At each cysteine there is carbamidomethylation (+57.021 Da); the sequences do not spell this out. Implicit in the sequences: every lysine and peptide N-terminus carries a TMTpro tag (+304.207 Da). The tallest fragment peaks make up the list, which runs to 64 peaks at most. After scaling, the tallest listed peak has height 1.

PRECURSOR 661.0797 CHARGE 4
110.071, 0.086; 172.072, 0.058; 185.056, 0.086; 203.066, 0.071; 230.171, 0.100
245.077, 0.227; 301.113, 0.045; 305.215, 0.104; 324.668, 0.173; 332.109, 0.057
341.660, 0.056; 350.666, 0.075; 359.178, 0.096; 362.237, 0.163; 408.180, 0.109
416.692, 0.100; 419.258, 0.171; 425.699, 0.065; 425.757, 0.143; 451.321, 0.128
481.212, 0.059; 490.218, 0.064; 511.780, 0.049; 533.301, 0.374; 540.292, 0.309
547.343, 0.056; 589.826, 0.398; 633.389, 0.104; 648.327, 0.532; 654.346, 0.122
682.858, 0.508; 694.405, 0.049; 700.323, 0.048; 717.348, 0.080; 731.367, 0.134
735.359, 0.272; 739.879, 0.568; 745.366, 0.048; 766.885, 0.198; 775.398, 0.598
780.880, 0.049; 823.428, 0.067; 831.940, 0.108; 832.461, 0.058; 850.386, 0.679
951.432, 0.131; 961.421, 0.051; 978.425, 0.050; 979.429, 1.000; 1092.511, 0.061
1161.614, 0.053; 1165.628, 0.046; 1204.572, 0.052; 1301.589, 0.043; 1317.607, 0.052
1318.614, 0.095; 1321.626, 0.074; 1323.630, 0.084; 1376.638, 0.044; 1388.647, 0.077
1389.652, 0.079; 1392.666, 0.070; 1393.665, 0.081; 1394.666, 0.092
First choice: GGNDSDELANGEVGGDRNEK, almost certain
Modified residues: only the fixed ones
Monoisotopic mass: 2640.2873 Da
Error: +0.9 ppm
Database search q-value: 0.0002
From protein: Transport and Golgi organization protein 1 homolog (MIA3, Q5JRA6)
Residues: 1427-1446
Protein's organism: Homo sapiens
Order not shown by the fragments: G15-D16, N18-E19
Peaks accounted for:
- 451.321: y1
- 694.405: y3
- 425.757: y4(2+)
- 511.780: y6(2+)
- 540.292: y7(2+)
- 589.826: y8(2+)
- 654.346: y9(2+)
- 682.858: y10(2+)
- 739.879: y11(2+)
- 775.398: y12(2+)
- 831.940: y13(2+)
- 362.237: b1
- 419.258: b2
- 533.301: b3
- 648.327: b4
- 735.359: b5
- 850.386: b6
- 979.429: b7
- 1092.511: b8
- 1161.614: y8-NH3
- 731.367: y11-NH3(2+)
- 766.885: y12-NH3(2+)
- 823.428: y13-NH3(2+)
- 717.348: b5-H2O
- 961.421: b7-H2O
- 951.432: a7
- 172.072: internal-GN
- 185.056: internal-DS-H2O
- 203.066: internal-DS
- 245.077: internal-DE
- 301.113: internal-NGE
- 332.109: internal-SDE
- 305.215: tag ion

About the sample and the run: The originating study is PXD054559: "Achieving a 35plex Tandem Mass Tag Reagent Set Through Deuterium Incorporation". Source organism: Homo sapiens. The proteins underwent trypsin digestion. Acquired with HCD fragmentation.